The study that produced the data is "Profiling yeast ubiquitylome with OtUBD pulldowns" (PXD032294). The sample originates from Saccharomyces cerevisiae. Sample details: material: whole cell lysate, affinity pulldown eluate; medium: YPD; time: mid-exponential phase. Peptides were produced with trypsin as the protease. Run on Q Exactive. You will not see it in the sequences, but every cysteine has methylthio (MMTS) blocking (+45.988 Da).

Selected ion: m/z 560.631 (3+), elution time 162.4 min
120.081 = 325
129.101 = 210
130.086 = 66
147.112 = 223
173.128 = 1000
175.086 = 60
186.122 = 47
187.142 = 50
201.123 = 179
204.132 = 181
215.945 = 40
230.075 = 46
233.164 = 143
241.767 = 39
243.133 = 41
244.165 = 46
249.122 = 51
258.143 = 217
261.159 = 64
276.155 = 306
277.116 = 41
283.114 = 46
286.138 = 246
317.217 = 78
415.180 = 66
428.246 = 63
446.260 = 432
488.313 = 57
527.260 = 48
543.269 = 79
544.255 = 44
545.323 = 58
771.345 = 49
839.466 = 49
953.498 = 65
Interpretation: SLEFLHNFFVELGK - very strong
Modifications: none
Calculated mass: 1678.8719 Da
Bonds covered: 8 of 13
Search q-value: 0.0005
From protein: N-terminal acetyltransferase B complex subunit MDM20 (MDM20, Q12387)
Protein's organism: Saccharomyces cerevisiae
Observed mass: 1678.871 Da
Order taken from the database: S1-L2, E3-H6
Peaks accounted for: Imm-F at 120.081 | y1-H2O at 129.101 | y1-NH3 at 130.086 | y1 at 147.112 | a2 at 173.128 | y2-H2O at 186.122 | b2 at 201.123 | y2 at 204.132 | int(FL-CO) at 233.164 | int(LE) at 243.133 | int(EF-CO) at 249.122 | int(FL) at 261.159 | int(EF) at 277.116 | y3 at 317.217 | y4-H2O at 428.246 | y4 at 446.260 | int(EFLH) at 527.260 | y5 at 545.323 | y7 at 839.466 | y8 at 953.498